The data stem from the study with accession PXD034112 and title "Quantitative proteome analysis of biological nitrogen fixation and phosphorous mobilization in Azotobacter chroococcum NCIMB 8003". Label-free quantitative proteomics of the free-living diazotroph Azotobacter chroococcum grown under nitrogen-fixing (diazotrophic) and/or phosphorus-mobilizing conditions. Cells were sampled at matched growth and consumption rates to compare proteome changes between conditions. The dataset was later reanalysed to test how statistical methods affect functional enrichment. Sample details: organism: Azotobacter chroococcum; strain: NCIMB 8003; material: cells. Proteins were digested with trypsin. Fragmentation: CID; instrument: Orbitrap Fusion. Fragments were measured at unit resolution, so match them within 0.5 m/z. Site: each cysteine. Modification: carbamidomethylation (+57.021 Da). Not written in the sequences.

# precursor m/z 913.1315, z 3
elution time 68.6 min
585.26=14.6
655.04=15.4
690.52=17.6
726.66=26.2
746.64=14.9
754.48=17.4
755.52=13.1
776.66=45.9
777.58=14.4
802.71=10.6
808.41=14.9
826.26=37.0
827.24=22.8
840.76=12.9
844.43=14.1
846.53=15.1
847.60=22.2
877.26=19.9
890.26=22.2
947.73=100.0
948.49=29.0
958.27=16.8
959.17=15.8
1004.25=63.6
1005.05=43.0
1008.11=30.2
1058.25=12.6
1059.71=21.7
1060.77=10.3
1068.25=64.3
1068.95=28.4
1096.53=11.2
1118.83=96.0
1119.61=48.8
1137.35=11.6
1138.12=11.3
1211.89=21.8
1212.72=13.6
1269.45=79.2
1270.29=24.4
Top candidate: TVDWTQLDQVTAACADAHPQLAGIR (secure)
PTMs: only the fixed ones
Mass error: +16.0 ppm
Share of listed intensity explained: 57%
Backbone bonds with an ion: 12 of 24
Order not fixed by the main ion series: T1-V2, T11-A12, C14-H18, P19-R25
Interpreted peaks: [(585.26, "b5-H2O"), (655.04, "y12^2+"), (690.52, "y13^2+"), (754.48, "y7"), (776.66, "y15^2+"), (808.41, "y22^3+"), (826.26, "y16^2+"), (844.43, "b7"), (846.53, "y23^3+"), (890.26, "y17^2+"), (947.73, "y18^2+"), (1004.25, "y19^2+"), (1068.25, "y20^2+"), (1118.83, "y21^2+"), (1211.89, "y22^2+"), (1269.45, "y23^2+")]